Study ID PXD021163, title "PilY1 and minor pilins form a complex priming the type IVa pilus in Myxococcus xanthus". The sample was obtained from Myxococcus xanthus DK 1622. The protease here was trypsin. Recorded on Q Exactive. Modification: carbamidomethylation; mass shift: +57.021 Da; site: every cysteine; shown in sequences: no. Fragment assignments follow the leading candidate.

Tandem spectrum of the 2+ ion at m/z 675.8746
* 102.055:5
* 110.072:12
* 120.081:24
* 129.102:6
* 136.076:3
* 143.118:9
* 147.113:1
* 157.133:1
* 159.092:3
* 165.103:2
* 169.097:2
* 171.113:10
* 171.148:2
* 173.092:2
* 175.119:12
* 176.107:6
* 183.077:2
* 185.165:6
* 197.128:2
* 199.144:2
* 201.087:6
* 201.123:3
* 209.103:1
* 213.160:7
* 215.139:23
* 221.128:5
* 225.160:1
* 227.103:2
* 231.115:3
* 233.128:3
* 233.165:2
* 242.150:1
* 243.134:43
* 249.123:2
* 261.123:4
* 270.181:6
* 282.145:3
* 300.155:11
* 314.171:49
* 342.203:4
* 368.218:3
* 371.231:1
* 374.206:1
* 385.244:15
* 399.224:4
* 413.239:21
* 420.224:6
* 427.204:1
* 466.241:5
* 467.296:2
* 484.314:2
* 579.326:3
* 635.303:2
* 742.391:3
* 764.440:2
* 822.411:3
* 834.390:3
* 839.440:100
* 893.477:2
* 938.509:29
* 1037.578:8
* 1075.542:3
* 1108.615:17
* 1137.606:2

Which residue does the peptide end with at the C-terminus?
Arginine, symbol R.

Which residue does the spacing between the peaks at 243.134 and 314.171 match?
The distance between the peaks is 71.037, which fits the residue mass of alanine (A), 71.037.

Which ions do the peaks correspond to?
y(1) +R = 175.119, y(4) +GYA = 466.241, y(5) +L = 579.326, y(6) +Y = 742.391, y(7) +P = 839.440, y(7)^2 = 420.224, y(8) +V = 938.509, y(9) +V = 1037.578, y(10) +A = 1108.615, b(2) +LE = 243.134, b(3) +A = 314.171, b(4) +V = 413.239, y(7)-17 = 822.411, a(2) = 215.139, a(4) = 385.244, int. AV-28 = 143.118, int. AV = 171.113, int. VV-28 = 171.148, int. EA-28 = 173.092, int. EA-18 = 183.077, int. VP = 197.128, int. VV = 199.144, int. EA = 201.087, int. PY-28 = 233.128, int. PY = 261.123, int. AVV = 270.181, int. EAV-18 = 282.145, int. EAV = 300.155, int. PYL = 374.206, int. EAVV = 399.224, imm E = 102.055, imm Y = 136.076

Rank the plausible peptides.
LEAVVPYLGYAR
Probability correct: 99%
Next best: n/a

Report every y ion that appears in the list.
y1, y4, y5, y6, y7, y8, y9 and y10.

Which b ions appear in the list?
b2, b3 and b4.